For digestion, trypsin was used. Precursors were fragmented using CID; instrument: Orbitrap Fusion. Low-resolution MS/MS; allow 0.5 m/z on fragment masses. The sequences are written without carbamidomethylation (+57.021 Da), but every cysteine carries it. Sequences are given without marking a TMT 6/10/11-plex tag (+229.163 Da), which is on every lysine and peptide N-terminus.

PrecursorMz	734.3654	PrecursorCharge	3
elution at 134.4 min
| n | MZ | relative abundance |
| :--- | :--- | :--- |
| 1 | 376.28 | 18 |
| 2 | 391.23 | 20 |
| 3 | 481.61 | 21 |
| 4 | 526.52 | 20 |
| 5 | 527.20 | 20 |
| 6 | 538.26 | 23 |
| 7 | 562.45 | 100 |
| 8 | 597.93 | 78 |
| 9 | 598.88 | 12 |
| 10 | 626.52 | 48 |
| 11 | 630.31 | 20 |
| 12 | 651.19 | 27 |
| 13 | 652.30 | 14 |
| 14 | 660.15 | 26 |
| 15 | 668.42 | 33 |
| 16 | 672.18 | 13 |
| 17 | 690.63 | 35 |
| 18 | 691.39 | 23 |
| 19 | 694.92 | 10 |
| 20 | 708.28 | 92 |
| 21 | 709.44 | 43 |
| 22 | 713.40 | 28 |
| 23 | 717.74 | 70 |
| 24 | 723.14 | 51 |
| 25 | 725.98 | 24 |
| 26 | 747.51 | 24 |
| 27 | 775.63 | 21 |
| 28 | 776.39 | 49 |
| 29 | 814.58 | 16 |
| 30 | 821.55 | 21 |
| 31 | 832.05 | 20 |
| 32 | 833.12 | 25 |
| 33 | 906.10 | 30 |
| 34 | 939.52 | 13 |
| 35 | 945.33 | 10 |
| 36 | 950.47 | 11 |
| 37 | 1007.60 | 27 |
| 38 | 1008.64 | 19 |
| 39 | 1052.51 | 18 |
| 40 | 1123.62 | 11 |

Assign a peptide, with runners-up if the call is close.
- ASDYLCIAAGELGIM[+15.9949]SER, 99%

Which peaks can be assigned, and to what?
391.23 y3, 538.26 y4, 562.45 b8^2, 597.93 b9^2, 626.52 b10^2, 651.19 y5, 652.30 y5+i, 690.63 b11^2, 708.28 y6, 709.44 y6+i, 747.51 b12^2, 821.55 y7, 906.10 b15^2, 939.52 b6, 950.47 y8, 1007.60 y9, 1008.64 y9+i, 1052.51 b7, 1123.62 b8